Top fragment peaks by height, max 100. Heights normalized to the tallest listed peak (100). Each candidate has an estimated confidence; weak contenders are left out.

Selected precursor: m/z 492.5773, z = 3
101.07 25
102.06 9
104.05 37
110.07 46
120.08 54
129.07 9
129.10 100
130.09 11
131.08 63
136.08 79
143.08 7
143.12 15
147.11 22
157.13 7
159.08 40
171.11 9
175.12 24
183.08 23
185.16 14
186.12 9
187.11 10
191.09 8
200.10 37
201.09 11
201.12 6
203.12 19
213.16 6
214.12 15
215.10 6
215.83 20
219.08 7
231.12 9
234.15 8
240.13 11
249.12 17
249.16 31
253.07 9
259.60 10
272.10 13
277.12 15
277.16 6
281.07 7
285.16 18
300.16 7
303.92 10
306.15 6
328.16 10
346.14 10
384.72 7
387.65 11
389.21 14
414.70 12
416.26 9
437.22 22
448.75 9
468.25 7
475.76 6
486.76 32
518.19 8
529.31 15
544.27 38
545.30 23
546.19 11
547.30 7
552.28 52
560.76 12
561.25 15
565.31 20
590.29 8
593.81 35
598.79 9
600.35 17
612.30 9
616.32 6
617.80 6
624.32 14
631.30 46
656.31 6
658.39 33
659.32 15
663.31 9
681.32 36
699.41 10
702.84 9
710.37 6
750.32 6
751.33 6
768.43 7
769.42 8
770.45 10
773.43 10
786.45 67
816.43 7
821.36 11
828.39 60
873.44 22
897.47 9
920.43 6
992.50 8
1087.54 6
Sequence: ASMVDVGGKPETER
Assignment confidence: confident
Elemental formula: C60H102N18O23S
Precursor error: +1.0 ppm
Explained intensity: 29%
Species: Mus musculus
Stretches of unproven order: G8-K9, P10-E13
Annotation: 102.06 (imm. E), 104.05 (imm. M), 131.08 (a2), 159.08 (b2), 175.12 (y1), 214.12 (VGG internal), 272.10 (b3-H2O), 346.14 (MVD internal), 414.70 (b9-NH3²⁺), 437.22 (y8²⁺), 486.76 (y9²⁺), 544.27 (y10²⁺), 593.81 (y11²⁺), 631.30 (y5), 659.32 (y12²⁺), 702.84 (y13²⁺), 816.43 (y7), 828.39 (b9-NH3), 873.44 (y8), 1087.54 (y10)

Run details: The sample was taken from Mus musculus. The sample: genotype: wild type; health: healthy. Proteolysis: trypsin. Instrument and fragmentation method: Q Exactive HF-X, HCD.